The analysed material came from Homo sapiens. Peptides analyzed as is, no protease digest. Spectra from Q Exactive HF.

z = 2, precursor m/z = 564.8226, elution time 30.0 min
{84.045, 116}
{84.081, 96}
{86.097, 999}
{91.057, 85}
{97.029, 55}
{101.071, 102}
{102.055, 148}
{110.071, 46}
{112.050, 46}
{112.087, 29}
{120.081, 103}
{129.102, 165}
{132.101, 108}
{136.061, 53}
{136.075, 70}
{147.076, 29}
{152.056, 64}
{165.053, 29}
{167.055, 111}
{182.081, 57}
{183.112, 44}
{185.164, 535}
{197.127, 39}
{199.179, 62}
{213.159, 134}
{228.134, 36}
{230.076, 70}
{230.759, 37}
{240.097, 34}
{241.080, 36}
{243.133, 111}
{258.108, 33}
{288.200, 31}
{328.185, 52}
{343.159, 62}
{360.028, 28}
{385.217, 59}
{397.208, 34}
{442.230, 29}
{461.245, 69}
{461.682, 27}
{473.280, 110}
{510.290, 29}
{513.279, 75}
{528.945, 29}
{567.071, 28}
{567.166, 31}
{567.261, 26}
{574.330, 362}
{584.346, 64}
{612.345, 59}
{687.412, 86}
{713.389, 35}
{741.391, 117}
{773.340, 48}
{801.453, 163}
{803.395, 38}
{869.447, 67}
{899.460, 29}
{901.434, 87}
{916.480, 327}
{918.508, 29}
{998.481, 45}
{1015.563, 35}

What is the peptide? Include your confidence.
LVDNITGQRL
Estimated confidence: 99%
Other contenders: none

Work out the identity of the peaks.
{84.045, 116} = imm. Q-NH3
{84.081, 96} = n/a
{86.097, 999} = imm. L/I
{91.057, 85} = n/a
{97.029, 55} = n/a
{101.071, 102} = imm. Q
{102.055, 148} = n/a
{110.071, 46} = n/a
{112.050, 46} = n/a
{112.087, 29} = imm. R-NH3
{120.081, 103} = n/a
{129.102, 165} = n/a
{132.101, 108} = y1
{136.061, 53} = n/a
{136.075, 70} = n/a
{147.076, 29} = n/a
{152.056, 64} = n/a
{165.053, 29} = n/a
{167.055, 111} = n/a
{182.081, 57} = n/a
{183.112, 44} = n/a
{185.164, 535} = a2
{197.127, 39} = n/a
{199.179, 62} = n/a
{213.159, 134} = b2
{228.134, 36} = int. NI
{230.076, 70} = int. DN
{230.759, 37} = n/a
{240.097, 34} = n/a
{241.080, 36} = n/a
{243.133, 111} = n/a
{258.108, 33} = n/a
{288.200, 31} = y2
{328.185, 52} = b3
{343.159, 62} = int. DNI
{360.028, 28} = n/a
{385.217, 59} = n/a
{397.208, 34} = n/a
{442.230, 29} = b4
{461.245, 69} = n/a
{461.682, 27} = n/a
{473.280, 110} = y4
{510.290, 29} = n/a
{513.279, 75} = n/a
{528.945, 29} = n/a
{567.071, 28} = n/a
{567.166, 31} = n/a
{567.261, 26} = n/a
{574.330, 362} = y5
{584.346, 64} = n/a
{612.345, 59} = n/a
{687.412, 86} = y6
{713.389, 35} = b7
{741.391, 117} = n/a
{773.340, 48} = n/a
{801.453, 163} = y7
{803.395, 38} = n/a
{869.447, 67} = n/a
{899.460, 29} = y8-NH3
{901.434, 87} = n/a
{916.480, 327} = y8
{918.508, 29} = n/a
{998.481, 45} = n/a
{1015.563, 35} = y9